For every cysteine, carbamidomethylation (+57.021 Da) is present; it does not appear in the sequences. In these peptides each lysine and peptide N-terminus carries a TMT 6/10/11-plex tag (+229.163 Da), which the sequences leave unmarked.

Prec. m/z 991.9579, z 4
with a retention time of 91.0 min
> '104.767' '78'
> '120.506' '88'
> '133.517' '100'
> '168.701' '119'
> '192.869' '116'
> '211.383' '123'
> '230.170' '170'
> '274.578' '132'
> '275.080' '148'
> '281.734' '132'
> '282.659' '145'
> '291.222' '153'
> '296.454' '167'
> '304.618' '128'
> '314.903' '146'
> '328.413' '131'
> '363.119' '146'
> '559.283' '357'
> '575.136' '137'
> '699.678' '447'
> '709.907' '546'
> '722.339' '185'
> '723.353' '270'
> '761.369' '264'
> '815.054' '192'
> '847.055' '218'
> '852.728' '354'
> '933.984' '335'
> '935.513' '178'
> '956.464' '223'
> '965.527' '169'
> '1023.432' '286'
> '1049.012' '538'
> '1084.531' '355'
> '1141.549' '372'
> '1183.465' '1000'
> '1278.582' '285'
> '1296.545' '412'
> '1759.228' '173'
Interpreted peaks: 559.283 -> y5, 722.339 -> y6 +Y, 1023.432 -> y9 +GDE, 1183.465 -> y10 +C, 1296.545 -> y11 +I, 709.907 -> b6(2+), 933.984 -> b10(2+), 1049.012 -> b12(2+) +DD, 699.678 -> b12(3+), 1084.531 -> b13(2+) +A, 723.353 -> b13(3+), 1141.549 -> b14(2+) +N, 761.369 -> b14(3+), 1278.582 -> b16(2+) +CN, 852.728 -> b16(3+), 275.080 -> NC internal, 230.170 -> cleaved tag
Best match: KEKDDDGFEDDDANCNLICGDEYGPETR (90%)
Formula: C156[13C]12H257N40[15N]3O63S2
Theoretical neutral mass: 3963.7983 Da
Share of listed intensity explained: 66%
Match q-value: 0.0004
Order taken from the database: K1-D6, G7-D10, C15-N16, G20-E22, G24-R28

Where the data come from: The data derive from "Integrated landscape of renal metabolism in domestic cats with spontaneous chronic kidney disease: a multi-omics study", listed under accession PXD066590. Organism(s): Felis catus. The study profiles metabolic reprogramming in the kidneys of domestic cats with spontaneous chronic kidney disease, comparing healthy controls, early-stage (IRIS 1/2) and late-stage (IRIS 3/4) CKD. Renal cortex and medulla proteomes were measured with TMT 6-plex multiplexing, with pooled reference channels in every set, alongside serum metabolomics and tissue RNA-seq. Sample conditions: material: kidney cortex. Protease used: trypsin. The measurements were made on Orbitrap Fusion Lumos.